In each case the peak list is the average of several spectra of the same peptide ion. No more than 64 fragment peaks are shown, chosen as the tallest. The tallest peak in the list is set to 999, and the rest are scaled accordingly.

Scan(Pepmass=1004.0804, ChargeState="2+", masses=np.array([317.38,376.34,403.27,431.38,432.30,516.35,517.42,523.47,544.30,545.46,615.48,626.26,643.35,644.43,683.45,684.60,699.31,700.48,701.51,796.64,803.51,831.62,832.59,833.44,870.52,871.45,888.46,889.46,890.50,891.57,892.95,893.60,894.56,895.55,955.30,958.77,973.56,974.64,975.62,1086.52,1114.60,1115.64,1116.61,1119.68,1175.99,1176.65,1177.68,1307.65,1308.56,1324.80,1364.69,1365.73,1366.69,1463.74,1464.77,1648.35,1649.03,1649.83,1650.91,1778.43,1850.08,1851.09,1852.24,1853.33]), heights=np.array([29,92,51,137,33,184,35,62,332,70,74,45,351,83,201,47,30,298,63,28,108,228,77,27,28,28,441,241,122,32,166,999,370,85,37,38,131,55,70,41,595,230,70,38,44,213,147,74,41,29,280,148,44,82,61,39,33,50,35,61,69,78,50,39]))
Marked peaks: y5 at 893.60, b9 at 1114.60, b7 at 888.46, y5 13C at 894.56, b4 at 643.35, b3 at 544.30, b5 at 700.48, y10 at 1364.69, b7 13C at 889.46, b9 13C at 1115.64, b6 at 831.62, y8 at 1176.65, y3 or b5-NH3 at 683.45, a3 at 516.35, y10 13C at 1365.73, y8 13C at 1177.68, b2 at 431.38, a8 at 973.56, a6 at 803.51, y1 at 376.34, b4 13C at 644.43, y11 at 1463.74, b6 13C at 832.59, a4 at 615.48, b3 13C at 545.46, b5 13C at 701.51, y2 at 523.47, y11 13C at 1464.77, a2 at 403.27, b4-NH3 at 626.26, y7 at 1119.68, b2 13C at 432.30, b1 at 317.38, b11 at 1324.80, b7-NH3 at 871.45, b7-H2O at 870.52, y4 at 796.64
Peptide candidates:
- [TMT6plex]-SNLVGMGIIPLC[Carbamidomethyl]FK[TMT6plex] 99%
PTMs: a TMT 6/10/11-plex tag on the N-terminus, carbamidomethylation on C12 and a TMT 6/10/11-plex tag on K14
Monoisotopic mass: 2006.1463 Da
Backbone bonds with an ion: 12 of 13

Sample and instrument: Organism(s): Zea mays. Which fragmentation method? CID. Expect fragment mass errors of up to 0.5 m/z.